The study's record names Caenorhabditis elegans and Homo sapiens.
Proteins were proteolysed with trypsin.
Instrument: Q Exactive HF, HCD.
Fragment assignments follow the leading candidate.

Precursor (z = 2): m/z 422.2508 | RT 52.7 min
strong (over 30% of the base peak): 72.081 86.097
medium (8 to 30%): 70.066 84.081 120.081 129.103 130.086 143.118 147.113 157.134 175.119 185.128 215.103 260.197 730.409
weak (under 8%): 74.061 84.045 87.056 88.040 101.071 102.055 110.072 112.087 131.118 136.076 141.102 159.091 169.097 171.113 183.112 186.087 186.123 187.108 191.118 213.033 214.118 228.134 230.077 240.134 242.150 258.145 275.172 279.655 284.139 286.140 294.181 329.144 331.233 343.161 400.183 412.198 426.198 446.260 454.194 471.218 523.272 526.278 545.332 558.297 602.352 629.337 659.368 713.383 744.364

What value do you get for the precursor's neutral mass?
It is 842.487 Da, since (m/z − 1.00728) × 2 gives that value.

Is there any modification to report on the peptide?
The answer is no.

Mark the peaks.
immonium V 72.081
immonium K-NH3 84.081
immonium L/I 86.097
immonium N 87.056
immonium D 88.040
y1-H2O 129.103
y1-NH3 130.086
y1 147.113
a2 157.134
b2 185.128
int(AN) 186.087
int(NV-CO) 186.123
int(VD-CO) 187.108
int(NV) 214.118
int(VD) 215.103
y2 260.197
int(VDA) 286.140
int(NVD) 329.144
y3 331.233
int(ANVD) 400.183
y4 446.260
y5 545.332
y6 659.368
y7-NH3 713.383
y7 730.409

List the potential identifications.
  LANVDALK - 0.99

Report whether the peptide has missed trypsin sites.
The peptide contains none.